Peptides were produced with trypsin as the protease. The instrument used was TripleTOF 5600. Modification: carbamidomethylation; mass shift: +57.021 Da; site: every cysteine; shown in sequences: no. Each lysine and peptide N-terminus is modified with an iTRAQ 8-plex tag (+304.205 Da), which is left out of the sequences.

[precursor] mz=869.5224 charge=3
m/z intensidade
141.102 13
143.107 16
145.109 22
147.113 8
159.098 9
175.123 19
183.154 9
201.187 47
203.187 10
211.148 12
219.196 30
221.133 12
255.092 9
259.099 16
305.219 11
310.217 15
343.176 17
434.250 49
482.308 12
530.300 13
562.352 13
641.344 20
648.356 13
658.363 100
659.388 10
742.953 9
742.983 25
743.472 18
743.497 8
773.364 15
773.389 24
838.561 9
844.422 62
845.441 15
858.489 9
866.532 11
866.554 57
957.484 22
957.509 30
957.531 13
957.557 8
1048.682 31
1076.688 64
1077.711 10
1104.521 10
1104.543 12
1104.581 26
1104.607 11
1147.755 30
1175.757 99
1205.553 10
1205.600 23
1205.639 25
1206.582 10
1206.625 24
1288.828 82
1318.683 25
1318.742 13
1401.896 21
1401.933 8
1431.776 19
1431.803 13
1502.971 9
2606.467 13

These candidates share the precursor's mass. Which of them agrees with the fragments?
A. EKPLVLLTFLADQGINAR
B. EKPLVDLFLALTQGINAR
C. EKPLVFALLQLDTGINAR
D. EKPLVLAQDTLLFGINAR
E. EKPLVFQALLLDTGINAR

EKPLVLLTFLADQGINAR, listed as A. Matched b and y ions stand at 16 for A, 8 for B, 7 for C, 8 for D and 7 for E.

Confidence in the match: 99%
Matched peaks:
y3-NH3: 343.176
b1: 434.250
b3^2: 482.308
y5: 530.300
y6-NH3: 641.344
y6: 658.363
b8-H2O^2: 742.983
b8-NH3^2: 743.472
y7: 773.389
a2: 838.561
y8: 844.422
b2: 866.554
y9: 957.509
b4: 1076.688
y10: 1104.581
b5: 1175.757
y11: 1205.639
b6: 1288.828
b7: 1401.933
y13: 1431.803
b8: 1502.971